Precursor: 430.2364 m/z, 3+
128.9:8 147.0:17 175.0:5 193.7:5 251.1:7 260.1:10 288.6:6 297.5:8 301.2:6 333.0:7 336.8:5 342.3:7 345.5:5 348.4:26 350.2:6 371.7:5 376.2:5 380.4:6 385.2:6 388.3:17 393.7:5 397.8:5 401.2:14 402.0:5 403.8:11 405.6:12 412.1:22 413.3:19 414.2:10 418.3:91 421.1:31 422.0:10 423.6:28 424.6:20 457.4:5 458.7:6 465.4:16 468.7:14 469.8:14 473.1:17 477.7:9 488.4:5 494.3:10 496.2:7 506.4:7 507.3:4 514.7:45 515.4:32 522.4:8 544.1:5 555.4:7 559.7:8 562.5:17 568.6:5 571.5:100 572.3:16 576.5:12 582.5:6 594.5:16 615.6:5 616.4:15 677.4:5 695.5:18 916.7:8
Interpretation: DC[Carbamidomethyl]LPK[Oxidation]SAQLLK (confidence 0.95)
Mods: carbamidomethylation on C2 and oxidation on K5
Chemical formula: C55H97N15O18S
Theoretical neutral mass: 1287.6857 Da
Matched intensity: 19%
Protein: Serine/threonine-protein kinase PLK4 (PLK4, O00444)
Protein's organism: Homo sapiens
Observed mass: 1287.687 Da
Residues the ladder does not order: D1-Q8
Ion assignments:
128.9 8 ?
147.0 17 y1
175.0 5 ?
193.7 5 ?
251.1 7 ?
260.1 10 y2
288.6 6 ?
297.5 8 ?
301.2 6 ?
333.0 7 ?
336.8 5 ?
342.3 7 ?
345.5 5 ?
348.4 26 ?
350.2 6 ?
371.7 5 ?
376.2 5 ?
380.4 6 ?
385.2 6 ?
388.3 17 ?
393.7 5 ?
397.8 5 ?
401.2 14 ?
402.0 5 ?
403.8 11 ?
405.6 12 ?
412.1 22 ?
413.3 19 ?
414.2 10 ?
418.3 91 ?
421.1 31 ?
422.0 10 ?
423.6 28 ?
424.6 20 ?
457.4 5 ?
458.7 6 b8²⁺
465.4 16 ?
468.7 14 ?
469.8 14 ?
473.1 17 ?
477.7 9 ?
488.4 5 ?
494.3 10 ?
496.2 7 ?
506.4 7 ?
507.3 4 ?
514.7 45 ?
515.4 32 b9²⁺
522.4 8 ?
544.1 5 ?
555.4 7 ?
559.7 8 ?
562.5 17 ?
568.6 5 ?
571.5 100 b10²⁺
572.3 16 ?
576.5 12 ?
582.5 6 ?
594.5 16 ?
615.6 5 ?
616.4 15 ?
677.4 5 ?
695.5 18 ?
916.7 8 ?

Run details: Organism of origin: Homo sapiens. Recorded for this sample: strain: BT474; material: isolated integrin-associated adhesion complexes. Instrument for these spectra: LTQ FT. The fragment scans are low resolution (about ±0.5 m/z).